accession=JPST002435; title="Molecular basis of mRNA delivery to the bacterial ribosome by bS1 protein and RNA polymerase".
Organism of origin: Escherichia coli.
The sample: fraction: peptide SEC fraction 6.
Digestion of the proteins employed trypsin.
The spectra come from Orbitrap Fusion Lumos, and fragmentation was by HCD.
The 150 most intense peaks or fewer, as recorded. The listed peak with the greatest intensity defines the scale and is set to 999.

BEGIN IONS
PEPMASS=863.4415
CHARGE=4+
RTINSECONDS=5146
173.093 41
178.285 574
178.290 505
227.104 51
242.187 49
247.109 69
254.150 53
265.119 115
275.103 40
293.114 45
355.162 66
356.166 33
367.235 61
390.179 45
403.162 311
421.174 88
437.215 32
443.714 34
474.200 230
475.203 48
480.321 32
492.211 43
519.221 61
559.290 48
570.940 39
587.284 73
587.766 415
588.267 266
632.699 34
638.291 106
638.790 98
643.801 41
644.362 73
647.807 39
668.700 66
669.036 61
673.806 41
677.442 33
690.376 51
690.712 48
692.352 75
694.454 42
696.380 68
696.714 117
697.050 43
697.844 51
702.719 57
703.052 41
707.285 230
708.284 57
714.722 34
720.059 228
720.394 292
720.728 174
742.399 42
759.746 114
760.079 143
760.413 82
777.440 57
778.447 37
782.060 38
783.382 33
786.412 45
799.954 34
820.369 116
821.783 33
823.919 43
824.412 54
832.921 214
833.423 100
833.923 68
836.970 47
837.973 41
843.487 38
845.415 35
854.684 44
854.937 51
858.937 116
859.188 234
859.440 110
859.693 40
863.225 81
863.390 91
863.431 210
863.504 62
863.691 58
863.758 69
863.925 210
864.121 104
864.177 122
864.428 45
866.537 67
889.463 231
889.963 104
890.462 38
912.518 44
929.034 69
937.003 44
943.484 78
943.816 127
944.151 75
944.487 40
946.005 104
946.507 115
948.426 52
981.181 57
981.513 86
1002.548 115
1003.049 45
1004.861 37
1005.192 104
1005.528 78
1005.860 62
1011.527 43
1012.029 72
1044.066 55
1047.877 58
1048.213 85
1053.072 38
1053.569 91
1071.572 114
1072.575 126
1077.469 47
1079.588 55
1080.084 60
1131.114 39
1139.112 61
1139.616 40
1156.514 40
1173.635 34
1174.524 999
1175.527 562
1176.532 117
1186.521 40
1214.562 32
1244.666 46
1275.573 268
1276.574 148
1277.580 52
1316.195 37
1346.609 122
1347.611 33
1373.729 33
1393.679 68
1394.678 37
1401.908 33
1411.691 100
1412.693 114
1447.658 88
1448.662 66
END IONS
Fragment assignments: 390.179 = y3 +SHF, 519.221 = y4 +E, 707.285 = y6 +GM, 820.369 = y7 +L, 948.426 = y8 +Q, 1077.469 = y9 +E, 1174.524 = y10 +P, 587.766 = y10++, 1275.573 = y11 +T, 638.291 = y11++, 1346.609 = y12 +A, 673.806 = y12++, 1447.658 = y13 +T, 293.114 = b2 +EY, 421.174 = b3 +Q, 492.211 = b4 +A, 1411.691 = b12, 783.382 = b14++ +PG, 832.921 = b15++ +V, 889.463 = b16++ +L, 946.005 = b17++ +L, 1002.548 = b18++ +L, 1053.072 = b19++ +T, 1139.112 = b21++ +AT, 1316.195 = b24++ +PEQ, 1156.514 = y10-H2O, 1011.527 = y19-H2O++, 275.103 = b2-H2O, 403.162 = b3-H2O, 474.200 = b4-H2O, 587.284 = b5-H2O, 647.807 = b11-H2O++, 1393.679 = b12-H2O, 823.919 = b15-H2O++, 824.412 = b15-NH3++, 937.003 = b17-H2O++, 1044.066 = b19-H2O++, 1079.588 = b20-H2O++, 265.119 = a2, 858.937 = precursor-H2O++++, 859.188 = precursor-NH3++++, 173.093 = TA internal, 227.104 = PE internal, 254.150 = VPG internal, 355.162 = PEQ internal, 367.235 = PGVL internal, 437.215 = AEHV internal, 480.321 = PGVLL internal, 356.166 = PEQ internal isotope, 475.203 = b4-H2O isotope, 588.267 = y10++ isotope, 638.790 = y11++ isotope, 708.284 = y6 isotope, 833.423 = b15++ isotope, 833.923 = b15++ 2nd isotope, 859.440 = precursor-NH3++++ isotope, 859.693 = precursor-NH3++++ 2nd isotope, 889.963 = b16++ isotope, 890.462 = b16++ 2nd isotope, 946.507 = b17++ isotope, 1003.049 = b18++ isotope, 1012.029 = y19-H2O++ isotope, 1053.569 = b19++ isotope, 1080.084 = b20-H2O++ isotope, 1139.616 = b21++ isotope, 1175.527 = y10 isotope, 1176.532 = y10 2nd isotope, 1276.574 = y11 isotope, 1277.580 = y11 2nd isotope, 1347.611 = y12 isotope, 1394.678 = b12-H2O isotope, 1412.693 = b12 isotope, 1448.662 = y13 isotope
Leading candidate: EYQAIEQLAEHVPGVLLLTATPEQLGMESHF 0.99
PTMs: none; Molecular formula: C155H240N38O49S; Precursor error: +5.6 ppm; Bonds covered: 18 of 30; From protein: RNA polymerase-associated protein RapA (rapA, P60241); Position in protein: 295-325; Taxon: Escherichia coli; Cleavage: one end was not made by the enzyme; Order taken from the database: E1-Y2, I5-V12, P13-G14, G26-M27, S29-F31